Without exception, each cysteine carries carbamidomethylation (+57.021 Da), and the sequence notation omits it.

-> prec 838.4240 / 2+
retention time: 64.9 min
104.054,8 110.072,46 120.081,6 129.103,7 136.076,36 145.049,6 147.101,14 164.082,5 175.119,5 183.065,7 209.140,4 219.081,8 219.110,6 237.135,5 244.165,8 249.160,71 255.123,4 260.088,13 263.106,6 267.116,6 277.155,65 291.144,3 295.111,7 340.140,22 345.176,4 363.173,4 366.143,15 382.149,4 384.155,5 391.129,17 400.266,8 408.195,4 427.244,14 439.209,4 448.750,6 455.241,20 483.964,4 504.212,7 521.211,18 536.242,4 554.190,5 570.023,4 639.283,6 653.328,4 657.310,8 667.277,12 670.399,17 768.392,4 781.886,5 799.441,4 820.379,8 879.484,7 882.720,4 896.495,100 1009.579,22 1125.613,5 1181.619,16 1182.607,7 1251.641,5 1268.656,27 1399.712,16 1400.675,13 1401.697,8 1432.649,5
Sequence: IYMSGDLPEGNVRPK (probable, 90%)
Modifications: none; Formula: C73H118N20O23S; Bonds covered: 10 of 14; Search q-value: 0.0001; Organism: Chlamydomonas reinhardtii; Observed mass: 1674.833 Da
Identified fragments:
mz,ion
104.05,immonium M
129.10,y1-H2O+
136.08,immonium Y
219.08,int. MS
244.17,y2+
249.16,a2+
260.09,int. SGD
267.12,int. YM-CO
277.16,b2+
295.11,int. YM
391.13,int. MSGD
400.27,y3+
408.20,b3+
427.24,int. GNVR
448.75,y8++
639.28,a6+
667.28,b6+
670.40,y6+
781.89,y14++
799.44,y7+
896.50,y8+
1009.58,y9+
1181.62,y11+
1251.64,y12-NH3+
1268.66,y12+
1399.71,y13+

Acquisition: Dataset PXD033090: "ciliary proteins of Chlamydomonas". The sample comes from Chlamydomonas reinhardtii. Cilia isolated by pH shock deciliation and sucrose gradient; RIPA lysis, acetone precipitation, reduction/alkylation, trypsin digestion in SDC; nano-LC C18 (EASY-nLC1200) on Q Exactive HF-X, DDA top 20 HCD; label-free quantification. Recorded for this sample: strain: 21gr (CC-1690, mt+); genotype: wild type; material: cilia. Protease for the digest: trypsin. Fragmented by HCD.